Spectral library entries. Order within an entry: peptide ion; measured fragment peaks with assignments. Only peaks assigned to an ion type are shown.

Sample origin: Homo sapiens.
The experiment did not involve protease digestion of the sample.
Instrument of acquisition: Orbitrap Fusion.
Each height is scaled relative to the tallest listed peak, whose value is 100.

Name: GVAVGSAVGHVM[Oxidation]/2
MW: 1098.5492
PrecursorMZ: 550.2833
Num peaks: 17
110.07 7 imm H
129.10 11 a2
157.10 8 b2
166.05 4 y1
228.14 8 b3
299.21 2 a4
327.21 4 b4
402.18 4 y3
459.20 5 y4
472.24 4 y10^2+
541.28 5 parent-18^2+
558.27 5 y5
716.34 5 y7
773.37 32 y8
872.44 7 y9
943.48 3 y10
1099.56 100 parent
Assignment confidence: secure